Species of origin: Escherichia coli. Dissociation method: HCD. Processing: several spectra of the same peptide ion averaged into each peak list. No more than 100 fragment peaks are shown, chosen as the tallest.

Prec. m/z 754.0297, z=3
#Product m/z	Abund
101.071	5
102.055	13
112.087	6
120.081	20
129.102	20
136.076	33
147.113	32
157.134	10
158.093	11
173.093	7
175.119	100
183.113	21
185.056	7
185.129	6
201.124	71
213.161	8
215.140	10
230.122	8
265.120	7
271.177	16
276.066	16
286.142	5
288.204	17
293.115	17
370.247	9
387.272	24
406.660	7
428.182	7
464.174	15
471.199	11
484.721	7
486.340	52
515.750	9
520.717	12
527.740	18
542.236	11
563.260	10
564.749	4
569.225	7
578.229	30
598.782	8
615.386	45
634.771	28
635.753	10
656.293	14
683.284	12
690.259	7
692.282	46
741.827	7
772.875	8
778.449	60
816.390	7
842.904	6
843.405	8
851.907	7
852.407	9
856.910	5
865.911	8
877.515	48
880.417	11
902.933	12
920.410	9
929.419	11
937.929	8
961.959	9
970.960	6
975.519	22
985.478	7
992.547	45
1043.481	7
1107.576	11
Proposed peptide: LDLDTASSQLADDVYEVVLR + a potassium ion in place of a proton (+37.956 Da) (site open)
Estimated confidence: near certain
From protein: Protein-export protein SecB (secB, P0AG86)
Fragment assignments: 101.07 is immonium Q, 102.06 is immonium E, 112.09 is immonium R-NH3, 136.08 is immonium Y, 157.13 is LA-CO internal, 158.09 is y(1)-NH3, 173.09 is TA internal, 175.12 is y(1), 185.13 is LA internal, 201.12 is a(2), 213.16 is VL internal, 265.12 is YE-CO internal, 271.18 is y(2)-NH3, 288.20 is y(2), 293.12 is YE internal, 370.25 is y(3)-NH3, 387.27 is y(3), 486.34 is y(4), 564.75 is y(9)-NH3 2+, 615.39 is y(5), 772.88 is y(13) 2+, 778.45 is y(6), 816.39 is y(14) 2+, 842.90 is y(15)-H2O 2+, 843.41 is y(15)-H2O 2+ M+1, 851.91 is y(15) 2+, 852.41 is y(15) 2+ M+1, 877.52 is y(7), 975.52 is y(8)-NH3, 992.55 is y(8)